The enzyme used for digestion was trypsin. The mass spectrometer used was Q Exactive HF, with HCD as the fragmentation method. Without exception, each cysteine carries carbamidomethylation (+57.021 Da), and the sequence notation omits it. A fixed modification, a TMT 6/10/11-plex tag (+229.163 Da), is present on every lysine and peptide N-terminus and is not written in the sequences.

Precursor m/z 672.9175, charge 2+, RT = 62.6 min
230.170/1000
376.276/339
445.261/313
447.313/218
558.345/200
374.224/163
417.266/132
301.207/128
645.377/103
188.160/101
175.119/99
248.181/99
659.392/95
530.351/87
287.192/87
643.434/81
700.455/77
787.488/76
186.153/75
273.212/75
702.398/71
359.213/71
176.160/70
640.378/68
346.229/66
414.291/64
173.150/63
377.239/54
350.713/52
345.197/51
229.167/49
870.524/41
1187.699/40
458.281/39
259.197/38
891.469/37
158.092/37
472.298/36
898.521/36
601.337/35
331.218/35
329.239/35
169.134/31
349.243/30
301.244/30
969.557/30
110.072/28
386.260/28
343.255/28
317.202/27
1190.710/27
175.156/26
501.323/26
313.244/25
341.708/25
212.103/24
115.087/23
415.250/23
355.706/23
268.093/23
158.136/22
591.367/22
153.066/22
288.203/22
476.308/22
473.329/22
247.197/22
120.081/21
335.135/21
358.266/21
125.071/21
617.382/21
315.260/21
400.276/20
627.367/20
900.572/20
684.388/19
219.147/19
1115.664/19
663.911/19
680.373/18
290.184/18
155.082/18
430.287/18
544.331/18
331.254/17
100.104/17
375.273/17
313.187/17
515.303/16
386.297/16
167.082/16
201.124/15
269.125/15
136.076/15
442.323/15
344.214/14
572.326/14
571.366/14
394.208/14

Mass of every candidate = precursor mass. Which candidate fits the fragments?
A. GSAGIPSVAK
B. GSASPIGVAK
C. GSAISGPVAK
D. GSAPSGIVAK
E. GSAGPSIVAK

Answer: C
Ion matches (b and y): 8 for A, 8 for B, 14 for C, 8 for D and 8 for E.

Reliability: 99%
Fragment matches: cleaved tag = 230.17; a1 = 259.20; b1 = 287.19; a2 = 346.23; y1-H2O = 358.27; b2 = 374.22; y1 = 376.28; a3 = 417.27; y2-NH3 = 430.29; b3 = 445.26; y2 = 447.31; a4 = 530.35; b4 = 558.35; a5 = 617.38; b5-H2O = 627.37; y4 = 643.43; b5 = 645.38; precursor-H2O^2 = 663.91; b6-H2O = 684.39; y5 = 700.46; b6 = 702.40; y6 = 787.49; a8 = 870.52; b8 = 898.52; y7 = 900.57; b9 = 969.56